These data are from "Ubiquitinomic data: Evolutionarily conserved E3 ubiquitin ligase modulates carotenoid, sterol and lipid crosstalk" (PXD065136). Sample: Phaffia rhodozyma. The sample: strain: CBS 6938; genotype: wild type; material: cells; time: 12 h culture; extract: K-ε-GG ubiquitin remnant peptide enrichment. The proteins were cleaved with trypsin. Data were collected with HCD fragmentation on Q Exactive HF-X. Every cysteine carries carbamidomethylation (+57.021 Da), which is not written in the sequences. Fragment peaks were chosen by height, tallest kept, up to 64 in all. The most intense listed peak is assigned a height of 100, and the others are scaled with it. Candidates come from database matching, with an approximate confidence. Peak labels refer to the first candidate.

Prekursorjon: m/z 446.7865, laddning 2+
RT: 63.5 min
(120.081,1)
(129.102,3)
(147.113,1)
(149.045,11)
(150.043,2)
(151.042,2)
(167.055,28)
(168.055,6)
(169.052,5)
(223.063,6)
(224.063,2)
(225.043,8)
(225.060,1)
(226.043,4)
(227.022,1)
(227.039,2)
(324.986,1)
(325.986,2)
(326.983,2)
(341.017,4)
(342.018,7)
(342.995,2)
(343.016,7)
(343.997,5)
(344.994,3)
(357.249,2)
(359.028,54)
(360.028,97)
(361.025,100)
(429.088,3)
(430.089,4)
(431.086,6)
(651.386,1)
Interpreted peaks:
- 120.08: imm F
- 129.10: y1-H2O
- 147.11: y1
- 357.25: y3
- 651.39: y5
Match: KIFFPLK, probability 0.90
Modifications: none
Elemental formula: C47H73N9O8
Error: +0.3 ppm
Bond coverage: 3 of 6
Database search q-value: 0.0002
Organism: Phaffia rhodozyma
Precursor neutral mass: 891.558 Da